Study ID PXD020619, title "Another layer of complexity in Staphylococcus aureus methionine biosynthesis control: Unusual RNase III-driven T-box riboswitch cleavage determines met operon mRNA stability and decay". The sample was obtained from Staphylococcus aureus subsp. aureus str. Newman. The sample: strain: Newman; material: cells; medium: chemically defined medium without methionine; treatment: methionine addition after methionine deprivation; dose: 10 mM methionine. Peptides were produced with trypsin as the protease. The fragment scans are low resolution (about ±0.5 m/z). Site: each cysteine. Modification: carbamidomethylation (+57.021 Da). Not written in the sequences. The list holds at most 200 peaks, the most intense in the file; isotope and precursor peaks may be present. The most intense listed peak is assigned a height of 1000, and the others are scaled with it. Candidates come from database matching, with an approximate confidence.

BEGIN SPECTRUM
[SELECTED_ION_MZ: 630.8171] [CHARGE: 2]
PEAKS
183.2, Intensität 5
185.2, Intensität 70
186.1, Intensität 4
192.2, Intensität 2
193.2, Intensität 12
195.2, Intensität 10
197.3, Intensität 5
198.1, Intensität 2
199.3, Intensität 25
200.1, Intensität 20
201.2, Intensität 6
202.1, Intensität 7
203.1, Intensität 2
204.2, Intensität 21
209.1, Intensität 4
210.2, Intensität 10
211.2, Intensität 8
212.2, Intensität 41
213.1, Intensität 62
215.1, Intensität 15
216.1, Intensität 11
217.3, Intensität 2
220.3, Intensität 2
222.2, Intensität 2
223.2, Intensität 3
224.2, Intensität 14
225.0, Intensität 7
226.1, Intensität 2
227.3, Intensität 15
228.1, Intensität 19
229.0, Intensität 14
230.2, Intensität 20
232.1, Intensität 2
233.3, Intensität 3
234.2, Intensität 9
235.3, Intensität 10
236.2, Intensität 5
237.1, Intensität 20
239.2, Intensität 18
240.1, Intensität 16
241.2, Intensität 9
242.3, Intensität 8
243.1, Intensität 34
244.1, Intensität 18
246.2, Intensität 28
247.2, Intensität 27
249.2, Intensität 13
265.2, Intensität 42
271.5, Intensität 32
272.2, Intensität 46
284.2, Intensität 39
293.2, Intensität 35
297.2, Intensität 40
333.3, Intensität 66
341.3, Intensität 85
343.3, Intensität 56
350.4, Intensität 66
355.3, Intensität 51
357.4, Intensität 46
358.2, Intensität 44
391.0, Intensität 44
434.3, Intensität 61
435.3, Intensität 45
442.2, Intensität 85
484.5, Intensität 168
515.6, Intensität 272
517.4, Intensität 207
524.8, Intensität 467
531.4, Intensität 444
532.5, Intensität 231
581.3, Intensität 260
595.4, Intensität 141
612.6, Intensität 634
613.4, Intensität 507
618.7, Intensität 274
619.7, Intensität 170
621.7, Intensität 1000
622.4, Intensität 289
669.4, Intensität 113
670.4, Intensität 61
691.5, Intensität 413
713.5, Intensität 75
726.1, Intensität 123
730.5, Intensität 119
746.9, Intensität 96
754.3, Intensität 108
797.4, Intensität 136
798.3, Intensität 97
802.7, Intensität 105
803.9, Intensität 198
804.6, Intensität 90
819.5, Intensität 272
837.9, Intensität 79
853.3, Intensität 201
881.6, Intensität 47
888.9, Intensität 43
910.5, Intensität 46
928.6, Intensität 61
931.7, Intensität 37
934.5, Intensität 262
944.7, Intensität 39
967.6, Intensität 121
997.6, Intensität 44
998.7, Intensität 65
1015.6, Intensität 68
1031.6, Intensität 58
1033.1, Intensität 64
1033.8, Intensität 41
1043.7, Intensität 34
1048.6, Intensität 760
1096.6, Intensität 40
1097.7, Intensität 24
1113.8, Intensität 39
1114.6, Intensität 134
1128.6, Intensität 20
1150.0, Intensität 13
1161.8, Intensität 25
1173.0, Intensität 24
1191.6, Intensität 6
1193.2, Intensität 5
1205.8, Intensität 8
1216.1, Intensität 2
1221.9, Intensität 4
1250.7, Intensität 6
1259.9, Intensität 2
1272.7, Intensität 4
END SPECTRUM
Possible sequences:
#1 VLNDQCPTSVK	99%
Error: +1.3 ppm
Matched intensity: 44%
Bond coverage: 10 of 10
Species: Staphylococcus aureus
Precursor neutral mass: 1259.620 Da
Peak identities: 621.7 -> precursor-H2O^2+, 1048.6 -> y9, 524.8 -> y9^2+, 531.4 -> y5, 691.5 -> y6, 819.5 -> y7, 934.5 -> y8, 581.3 -> y10^2+, 1114.6 -> b10, 730.5 -> b6, 442.2 -> b4, 185.2 -> a2, 1015.6 -> b9, 333.3 -> y3, 213.1 -> b2, 928.6 -> b8, 434.3 -> y4, 1031.6 -> y9-NH3, 910.5 -> b8-H2O, 997.6 -> b9-H2O, 1096.6 -> b10-H2O, 246.2 -> y2, 1161.8 -> y10